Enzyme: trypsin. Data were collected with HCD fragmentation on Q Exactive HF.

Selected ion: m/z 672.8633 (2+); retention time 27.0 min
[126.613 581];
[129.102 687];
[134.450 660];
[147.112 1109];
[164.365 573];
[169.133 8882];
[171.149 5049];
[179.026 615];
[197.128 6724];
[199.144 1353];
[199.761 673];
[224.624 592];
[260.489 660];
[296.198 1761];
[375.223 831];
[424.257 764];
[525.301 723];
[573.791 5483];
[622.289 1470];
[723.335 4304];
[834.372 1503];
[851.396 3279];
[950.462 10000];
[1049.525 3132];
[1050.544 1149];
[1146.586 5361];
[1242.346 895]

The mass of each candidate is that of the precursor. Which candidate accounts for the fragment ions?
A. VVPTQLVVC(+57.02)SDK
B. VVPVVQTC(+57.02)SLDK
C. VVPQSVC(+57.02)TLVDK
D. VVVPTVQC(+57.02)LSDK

Answer: B (VVPVVQTC(+57.02)SLDK).

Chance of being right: 99%
What each peak is: 129.102 [y1-H2O], 147.112 [y1], 169.133 [int VP-CO], 171.149 [a2], 197.128 [int VP], 199.144 [b2], 296.198 [b3], 375.223 [y3], 424.257 [int PVVQ], 525.301 [int PVVQT], 573.791 [y10++], 622.289 [y5], 723.335 [y6], 834.372 [y7-NH3], 851.396 [y7], 950.462 [y8], 1049.525 [y9], 1146.586 [y10]